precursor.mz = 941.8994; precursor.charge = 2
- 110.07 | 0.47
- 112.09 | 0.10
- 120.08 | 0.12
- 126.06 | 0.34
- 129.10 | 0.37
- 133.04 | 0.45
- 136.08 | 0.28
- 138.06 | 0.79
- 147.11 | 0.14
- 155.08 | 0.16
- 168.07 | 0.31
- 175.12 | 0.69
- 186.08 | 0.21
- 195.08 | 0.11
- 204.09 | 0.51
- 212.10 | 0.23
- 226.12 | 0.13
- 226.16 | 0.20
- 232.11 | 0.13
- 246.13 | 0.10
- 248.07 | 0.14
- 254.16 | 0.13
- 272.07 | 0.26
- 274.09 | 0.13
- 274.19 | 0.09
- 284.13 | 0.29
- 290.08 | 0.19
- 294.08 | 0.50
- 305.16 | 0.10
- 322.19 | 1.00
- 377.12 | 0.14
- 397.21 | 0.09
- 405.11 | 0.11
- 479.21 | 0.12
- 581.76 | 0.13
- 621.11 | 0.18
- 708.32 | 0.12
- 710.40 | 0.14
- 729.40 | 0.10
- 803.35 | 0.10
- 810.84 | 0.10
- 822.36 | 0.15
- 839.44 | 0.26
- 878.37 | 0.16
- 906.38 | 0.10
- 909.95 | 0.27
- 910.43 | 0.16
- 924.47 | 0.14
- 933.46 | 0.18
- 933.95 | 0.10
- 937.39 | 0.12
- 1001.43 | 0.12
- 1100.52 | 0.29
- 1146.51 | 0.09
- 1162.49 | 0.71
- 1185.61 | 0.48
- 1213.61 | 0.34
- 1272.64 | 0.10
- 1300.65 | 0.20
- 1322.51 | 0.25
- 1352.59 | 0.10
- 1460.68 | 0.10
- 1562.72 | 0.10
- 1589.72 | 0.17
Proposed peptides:
- RPGASIQETC(cam)ISC(cam)EC(cam)D [fairly high, 90%]
Formula: C72H119N23O30S3
Precursor mass error: +9.9 ppm
Matched intensity: 23%
Backbone bonds with an ion: 8 of 15
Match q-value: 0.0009
Source protein: Laminin subunit beta-3 (LAMB3, Q13751)
Location: 367-382
Organism: Homo sapiens
Stretches of unproven order: R1-P2, G3-Q7, T9-C10, C15-D16
Fragment assignments: y2 (294.08) | a11 (1185.61) | immonium C(cam) (133.04) | b11 (1213.61) | b10 (1100.52) | b8 (839.44) | b12 (1300.65) | b14 (1589.72) | b7 (710.40) | b2 (254.16) | y3-H2O (405.11) | a12 (1272.64) | b13 (1460.68) | immonium R-NH3 (112.09)

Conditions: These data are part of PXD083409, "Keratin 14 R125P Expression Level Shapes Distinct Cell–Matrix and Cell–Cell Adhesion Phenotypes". Species sampled: Homo sapiens. Cells grown 72 h, crosslinked with DTBP, lysed in RIPA, cell bodies washed off, adhesion complexes scraped, acetone-precipitated, in-gel trypsin digested; nanoLC-MS/MS (UltiMate 3000, Q Exactive HF, 60 min gradient), Mascot/Scaffold spectral counting. Conditions of this sample: material: integrin adhesion complexes from keratinocytes; time: 72 h culture; extract: DTBP-crosslinked integrin adhesion complex isolation, in-gel trypsin digestion. The proteins underwent trypsin digestion. The experiment used Q Exactive HF as its mass spectrometer.